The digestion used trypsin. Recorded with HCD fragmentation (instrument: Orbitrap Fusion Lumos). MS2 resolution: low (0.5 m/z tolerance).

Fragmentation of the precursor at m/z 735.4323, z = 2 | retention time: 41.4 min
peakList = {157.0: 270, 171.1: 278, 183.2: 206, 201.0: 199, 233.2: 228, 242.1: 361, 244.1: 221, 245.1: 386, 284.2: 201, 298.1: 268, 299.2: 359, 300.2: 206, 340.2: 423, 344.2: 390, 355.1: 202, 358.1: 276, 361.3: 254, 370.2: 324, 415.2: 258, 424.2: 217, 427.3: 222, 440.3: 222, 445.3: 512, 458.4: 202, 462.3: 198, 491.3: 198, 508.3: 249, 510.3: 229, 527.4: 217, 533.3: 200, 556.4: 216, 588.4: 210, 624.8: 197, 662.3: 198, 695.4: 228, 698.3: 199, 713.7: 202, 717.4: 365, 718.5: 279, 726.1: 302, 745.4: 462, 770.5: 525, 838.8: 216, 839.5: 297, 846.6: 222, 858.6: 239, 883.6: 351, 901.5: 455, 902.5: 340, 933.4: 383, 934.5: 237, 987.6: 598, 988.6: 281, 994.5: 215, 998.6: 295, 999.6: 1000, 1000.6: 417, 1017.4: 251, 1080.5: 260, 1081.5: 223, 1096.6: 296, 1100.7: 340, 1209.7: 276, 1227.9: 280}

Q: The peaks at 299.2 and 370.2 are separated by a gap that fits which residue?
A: The interval measures 71.0 and matches alanine (A), residue mass 71.0.

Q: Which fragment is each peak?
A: 361.3 y3 +VDK, 462.3 y4 +T, 745.4 y7 +GIL, 858.6 y8 +L, 987.6 y9 +E, 1100.7 y10 +L, 299.2 b3 +ALN, 370.2 b4 +A, 244.1 y2-18, 445.3 y4-17, 726.1 precursor-18(2+), 988.6 y9 iso1

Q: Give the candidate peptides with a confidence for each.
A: ALNALELGILTVDK (0.99)

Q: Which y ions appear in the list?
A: y3, y4, y7, y8, y9 and y10.

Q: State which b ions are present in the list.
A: b3 and b4.